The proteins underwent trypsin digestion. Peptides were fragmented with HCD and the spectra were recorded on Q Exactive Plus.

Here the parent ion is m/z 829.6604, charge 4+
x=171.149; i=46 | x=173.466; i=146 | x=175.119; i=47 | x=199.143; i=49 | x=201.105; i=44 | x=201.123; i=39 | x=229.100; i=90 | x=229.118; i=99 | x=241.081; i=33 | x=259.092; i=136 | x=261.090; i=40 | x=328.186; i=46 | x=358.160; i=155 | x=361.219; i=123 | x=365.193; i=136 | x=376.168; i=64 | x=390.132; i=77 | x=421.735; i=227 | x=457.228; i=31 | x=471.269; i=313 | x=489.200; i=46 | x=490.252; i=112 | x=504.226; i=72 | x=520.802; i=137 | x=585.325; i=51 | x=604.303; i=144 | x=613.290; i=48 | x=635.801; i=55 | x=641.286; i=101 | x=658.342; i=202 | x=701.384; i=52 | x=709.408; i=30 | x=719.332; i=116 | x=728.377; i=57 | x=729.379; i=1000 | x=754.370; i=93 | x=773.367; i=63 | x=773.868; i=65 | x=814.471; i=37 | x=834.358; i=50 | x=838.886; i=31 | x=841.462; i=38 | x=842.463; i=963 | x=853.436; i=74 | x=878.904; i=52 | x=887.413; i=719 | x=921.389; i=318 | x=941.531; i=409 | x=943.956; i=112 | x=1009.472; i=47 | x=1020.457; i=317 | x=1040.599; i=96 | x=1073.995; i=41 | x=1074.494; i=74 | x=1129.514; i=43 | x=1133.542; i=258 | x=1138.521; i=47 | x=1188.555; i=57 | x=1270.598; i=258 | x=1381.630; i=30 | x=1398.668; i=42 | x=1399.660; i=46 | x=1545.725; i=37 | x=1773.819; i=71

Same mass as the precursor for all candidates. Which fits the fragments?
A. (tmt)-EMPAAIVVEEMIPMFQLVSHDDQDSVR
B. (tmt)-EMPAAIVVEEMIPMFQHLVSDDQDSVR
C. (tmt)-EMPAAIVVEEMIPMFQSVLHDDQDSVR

B, namely (tmt)-EMPAAIVVEEMIPMFQHLVSDDQDSVR. b and y ion matches: 23 for A, 26 for B and 23 for C.

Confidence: 99%
Labelled peaks:
ion	m/z
VV-CO internal	171.149
y1	175.119
VV internal	199.143
MP-CO internal	201.105
VE-CO internal	201.123
MP internal	229.100
VE internal	229.118
EE-H2O internal	241.081
EE internal	259.092
EM internal	261.090
VVE internal	328.186
VEE internal	358.160
y3	361.219
PMF internal	376.168
EEM internal	390.132
VVEE internal	457.228
VEEM internal	489.200
b2	490.252
PMFQ internal	504.226
y5	604.303
y11 2+	635.801
PMFQH internal	641.286
b4	658.342
a5	701.384
y6	719.332
b5	729.379
PMFQHL internal	754.370
y13 2+	773.367
y13 2+ M+1	773.868
a6	814.471
y7	834.358
y14 2+	838.886
b6	842.463
y15-NH3 2+	878.904
y15 2+	887.413
y8	921.389
b7	941.531
y16 2+	943.956
y17 2+	1009.472
y9	1020.457
b8	1040.599
y18 2+	1073.995
y18 2+ M+1	1074.494
y19-H2O 2+	1129.514
y10	1133.542
y19 2+	1138.521
y11	1270.598
y12-NH3	1381.630
y12	1398.668
y12 M+1	1399.660
y13	1545.725
y15	1773.819